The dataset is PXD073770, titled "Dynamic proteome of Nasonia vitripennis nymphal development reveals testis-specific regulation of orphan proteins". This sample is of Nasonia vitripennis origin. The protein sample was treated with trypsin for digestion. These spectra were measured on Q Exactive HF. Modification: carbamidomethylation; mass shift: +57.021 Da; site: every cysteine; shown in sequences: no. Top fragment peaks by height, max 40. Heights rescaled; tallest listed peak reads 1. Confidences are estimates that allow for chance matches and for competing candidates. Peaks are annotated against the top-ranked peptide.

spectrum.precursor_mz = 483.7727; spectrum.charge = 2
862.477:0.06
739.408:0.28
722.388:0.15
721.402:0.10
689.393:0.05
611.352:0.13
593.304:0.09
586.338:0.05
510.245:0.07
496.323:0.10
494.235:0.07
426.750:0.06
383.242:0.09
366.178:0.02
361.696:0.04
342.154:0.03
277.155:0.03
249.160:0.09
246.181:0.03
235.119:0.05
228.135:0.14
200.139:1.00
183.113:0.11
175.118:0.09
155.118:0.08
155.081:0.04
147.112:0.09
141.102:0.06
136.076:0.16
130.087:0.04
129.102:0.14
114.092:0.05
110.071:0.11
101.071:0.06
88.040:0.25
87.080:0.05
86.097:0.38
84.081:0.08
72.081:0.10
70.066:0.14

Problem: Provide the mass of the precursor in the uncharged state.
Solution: Subtract 1.00728 from the m/z and multiply the result by 2: 965.531 Da.

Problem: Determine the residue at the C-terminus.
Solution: Lysine, written K.

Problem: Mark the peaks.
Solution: immonium V (72.081) | immonium K-NH3 (84.081) | immonium L/I (86.097) | immonium D (88.040) | immonium Q (101.071) | immonium H (110.071) | y1-H2O (129.102) | y1-NH3 (130.087) | y1 (147.112) | a2 (200.139) | b2 (228.135) | y2 (246.181) | y6-NH3 2+ (361.696) | DLH internal (366.178) | y3 (383.242) | y7 2+ (426.750) | QDLH internal (494.235) | y4 (496.323) | y5 (611.352) | y6-H2O (721.402) | y6-NH3 (722.388) | y6 (739.408)

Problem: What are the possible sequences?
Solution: NIQDLHVK
ID confidence: very strong, 99%

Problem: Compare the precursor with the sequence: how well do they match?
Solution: +1.5 ppm, based on a calculated m/z of 483.7720.

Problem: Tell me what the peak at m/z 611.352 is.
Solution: The signal at m/z 611.352 corresponds to y5, namely the last 5 residues (DLHVK), charge 1+.